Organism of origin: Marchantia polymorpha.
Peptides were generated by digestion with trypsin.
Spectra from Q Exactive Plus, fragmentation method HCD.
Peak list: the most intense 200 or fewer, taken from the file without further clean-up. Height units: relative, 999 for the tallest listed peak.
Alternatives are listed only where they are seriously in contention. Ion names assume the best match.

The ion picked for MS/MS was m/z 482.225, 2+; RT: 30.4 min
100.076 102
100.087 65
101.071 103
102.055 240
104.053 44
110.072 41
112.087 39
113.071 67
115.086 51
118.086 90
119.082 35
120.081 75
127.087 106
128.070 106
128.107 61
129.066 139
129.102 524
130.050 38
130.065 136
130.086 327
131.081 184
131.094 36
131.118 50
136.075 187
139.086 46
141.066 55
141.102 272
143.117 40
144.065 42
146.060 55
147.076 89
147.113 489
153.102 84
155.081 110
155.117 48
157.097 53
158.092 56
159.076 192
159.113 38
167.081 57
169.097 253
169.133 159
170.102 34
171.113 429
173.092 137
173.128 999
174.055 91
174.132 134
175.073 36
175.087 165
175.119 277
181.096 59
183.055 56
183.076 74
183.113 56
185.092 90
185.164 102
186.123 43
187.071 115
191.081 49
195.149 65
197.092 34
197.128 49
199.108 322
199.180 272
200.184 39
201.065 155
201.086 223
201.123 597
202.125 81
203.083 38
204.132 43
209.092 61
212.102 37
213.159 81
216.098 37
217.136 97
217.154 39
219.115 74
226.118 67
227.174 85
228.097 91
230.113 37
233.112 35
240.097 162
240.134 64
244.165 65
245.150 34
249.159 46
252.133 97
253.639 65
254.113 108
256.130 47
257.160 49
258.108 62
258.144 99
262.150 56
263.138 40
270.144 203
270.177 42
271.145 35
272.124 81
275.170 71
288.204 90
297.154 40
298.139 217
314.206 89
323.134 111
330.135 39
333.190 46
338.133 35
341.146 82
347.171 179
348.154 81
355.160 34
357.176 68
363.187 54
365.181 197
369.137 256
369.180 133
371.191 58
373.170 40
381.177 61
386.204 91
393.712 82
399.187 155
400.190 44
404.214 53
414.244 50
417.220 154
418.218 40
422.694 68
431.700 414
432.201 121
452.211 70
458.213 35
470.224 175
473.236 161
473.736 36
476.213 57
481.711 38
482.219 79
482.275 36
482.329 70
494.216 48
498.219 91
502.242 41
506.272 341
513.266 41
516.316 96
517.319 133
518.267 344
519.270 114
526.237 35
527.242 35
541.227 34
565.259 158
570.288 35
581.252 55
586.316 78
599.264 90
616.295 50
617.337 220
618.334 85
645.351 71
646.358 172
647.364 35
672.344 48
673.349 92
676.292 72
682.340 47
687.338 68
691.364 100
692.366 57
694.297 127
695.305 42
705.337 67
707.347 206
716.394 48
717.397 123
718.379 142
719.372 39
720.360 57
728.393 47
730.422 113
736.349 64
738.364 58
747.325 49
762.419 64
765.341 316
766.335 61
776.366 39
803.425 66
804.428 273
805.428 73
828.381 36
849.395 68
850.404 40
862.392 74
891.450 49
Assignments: y1 +K (147.113), y2 +W(diox) (365.181), y4 +AE (565.259), y5 +E (694.297), y6 +A (765.341), y7 +P (862.392), y7(2+) (431.700), b2 +TP (199.108), b3 +A (270.144), b4 +E (399.187), b5 +A (470.224), b6 +E (599.264), y1-H2O (129.102), y1-NH3 (130.086), y2-H2O (347.171), y2-NH3 (348.154), y3-H2O (476.213), y5-H2O (676.292), y6-H2O (747.325), y7-H2O(2+) (422.694), b2-H2O (181.096), b3-H2O (252.133), b4-H2O (381.177), b5-H2O (452.211), b6-H2O (581.252), a2 (171.113), a4 (371.191), internal AEA-H2O (254.113), internal AEA (272.124), internal PAE (298.139), internal PAEAE (498.219), Imm-E (102.055), b3 13C (271.145), b4 13C (400.190), y7(2+) 13C (432.201), y5 13C (695.305)
Candidate: TPAEAEW(diox)K, probable
PTMs: dioxidation on W7 | Formula: C42H62N10O16 | Share of listed intensity explained: 28% | Bond coverage: 7 of 7 | Observed mass: 962.435 Da | Residues the ladder does not order: none